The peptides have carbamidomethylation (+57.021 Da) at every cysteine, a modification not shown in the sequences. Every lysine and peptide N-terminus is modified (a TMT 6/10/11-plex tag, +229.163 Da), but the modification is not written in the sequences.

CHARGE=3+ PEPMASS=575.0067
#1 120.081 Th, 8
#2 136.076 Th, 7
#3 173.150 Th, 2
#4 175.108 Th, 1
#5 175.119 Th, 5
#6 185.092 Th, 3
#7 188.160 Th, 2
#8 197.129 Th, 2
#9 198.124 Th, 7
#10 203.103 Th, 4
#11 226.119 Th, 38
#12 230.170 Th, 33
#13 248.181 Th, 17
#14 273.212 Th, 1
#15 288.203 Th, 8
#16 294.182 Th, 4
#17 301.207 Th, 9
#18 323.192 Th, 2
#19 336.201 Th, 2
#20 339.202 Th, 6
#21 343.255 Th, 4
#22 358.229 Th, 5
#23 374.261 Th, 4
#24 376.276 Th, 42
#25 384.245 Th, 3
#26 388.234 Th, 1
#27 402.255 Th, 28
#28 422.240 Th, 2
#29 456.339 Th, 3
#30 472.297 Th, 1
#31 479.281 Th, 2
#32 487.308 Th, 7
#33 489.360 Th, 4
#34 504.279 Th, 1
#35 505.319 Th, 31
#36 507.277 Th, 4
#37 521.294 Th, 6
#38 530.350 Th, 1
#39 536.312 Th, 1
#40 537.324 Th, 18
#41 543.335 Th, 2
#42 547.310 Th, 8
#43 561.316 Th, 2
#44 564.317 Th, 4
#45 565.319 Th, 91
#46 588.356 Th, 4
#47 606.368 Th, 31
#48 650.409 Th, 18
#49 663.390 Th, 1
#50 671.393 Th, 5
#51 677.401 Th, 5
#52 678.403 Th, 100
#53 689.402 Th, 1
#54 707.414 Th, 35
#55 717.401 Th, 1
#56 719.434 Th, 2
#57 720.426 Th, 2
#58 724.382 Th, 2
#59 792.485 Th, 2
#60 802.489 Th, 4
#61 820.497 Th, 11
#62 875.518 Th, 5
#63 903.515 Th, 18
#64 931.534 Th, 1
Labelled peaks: 376.276 = y1, 505.319 = y2, 606.368 = y3, 707.414 = y4, 820.497 = y5, 301.207 = b1, 402.255 = b2, 565.319 = b3, 678.403 = b4, 903.515 = b6, 487.308 = y2-18, 588.356 = y3-18, 689.402 = y4-18, 802.489 = y5-18, 931.534 = y6-17, 384.245 = b2-18, 547.310 = b3-18, 273.212 = a1, 374.261 = a2, 537.324 = a3, 650.409 = a4, 875.518 = a6, 175.108 = TT-28 internal, 185.092 = TT-18 internal, 198.124 = PQ-28 internal, 203.103 = TT internal, 226.119 = PQ internal, 339.202 = LPQ internal, 136.076 = Imm-Y, 230.170 = cleaved tag
Top candidate: ATYLPQLTTEK, confident
Chemical formula: C73[13C]8H133N15[15N]2O23 | Precursor mass error: +0.8 ppm | Matched intensity: 84% | Backbone bonds with an ion: 9 of 10 | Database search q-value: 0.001 | Protein: Short/branched chain specific acyl-CoA dehydrogenase, mitochondrial (ACADSB, P45954) | Taxon: Homo sapiens

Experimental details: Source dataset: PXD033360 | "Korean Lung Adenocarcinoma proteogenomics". Organism of origin: Homo sapiens. Sample conditions: material: lung tissue; clinical group: never-smoker lung adenocarcinoma without EGFR or ALK alteration; extract: tryptic peptides, high-pH reversed-phase fraction, global proteome; fraction: 11. enzyme=trypsin. The peptide ions were fragmented by HCD; the mass spectrometer was Q Exactive.